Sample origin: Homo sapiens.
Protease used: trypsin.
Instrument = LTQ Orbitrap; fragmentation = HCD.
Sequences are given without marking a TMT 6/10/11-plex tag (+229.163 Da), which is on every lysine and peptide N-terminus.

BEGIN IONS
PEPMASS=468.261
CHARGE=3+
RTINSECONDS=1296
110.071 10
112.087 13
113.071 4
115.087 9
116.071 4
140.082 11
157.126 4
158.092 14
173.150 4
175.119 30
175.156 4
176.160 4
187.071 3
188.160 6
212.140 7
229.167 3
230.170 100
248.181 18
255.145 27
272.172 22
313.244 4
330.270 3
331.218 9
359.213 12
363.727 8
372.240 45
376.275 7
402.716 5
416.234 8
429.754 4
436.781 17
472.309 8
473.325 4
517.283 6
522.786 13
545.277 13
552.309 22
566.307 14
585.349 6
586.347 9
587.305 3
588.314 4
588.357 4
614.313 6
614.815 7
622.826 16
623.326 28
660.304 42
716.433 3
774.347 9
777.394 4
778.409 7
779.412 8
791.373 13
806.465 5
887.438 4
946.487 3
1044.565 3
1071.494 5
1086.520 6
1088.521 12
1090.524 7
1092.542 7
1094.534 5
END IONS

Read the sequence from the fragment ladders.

Precursor neutral mass is 1401.761 Da (m/z 468.261, charge state 3+).

y series, C-terminal end first, starting from the mass of water plus a proton (19.018):
y1 175.119: +156.101 = R
y2 272.172: +97.053 = P
y ion 1044.565: +772.393 = a stretch that the mass alone does not identify
Subtract the last y ion from the whole peptide (MH+): 358.20 = E with the terminal +229.16

Stepping through the b ions from the N-terminus, beginning from a proton (1.007):
b1 359.213: +358.206 = E with the terminal +229.16
b2 416.234: +57.021 = G
b3 545.277: +129.043 = E
b4 660.304: +115.027 = a mass that would fit D
b5 774.347: +114.043 = N
The gap from the last b ion to the whole peptide (MH+, less water) is 610.41, which corresponds to a stretch that the mass alone does not identify

From b 774.347, y 272.172 and the neutral mass: 357.26 = K(+229.16)

Partial sequence: EGE{115.027}NKPR.

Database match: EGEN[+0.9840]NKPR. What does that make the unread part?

115.027 = N[+0.9840] (calculated 115.027)
Peptide mass: 1401.762 Da (calculated).

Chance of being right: 0.99
Peak assignments:
112.087: immonium R-NH3
158.092: y(1)-NH3
175.119: y(1)
230.170: whole tag
255.145: y(2)-NH3
272.172: y(2)
331.218: a(1)
359.213: b(1)
363.727: y(4)-NH3²⁺
372.240: y(4)²⁺
416.234: b(2)
429.754: y(5)²⁺
517.283: a(3)
522.786: y(7)²⁺
545.277: b(3)
566.307: b(6)²⁺
660.304: b(4)
774.347: b(5)
1044.565: y(7)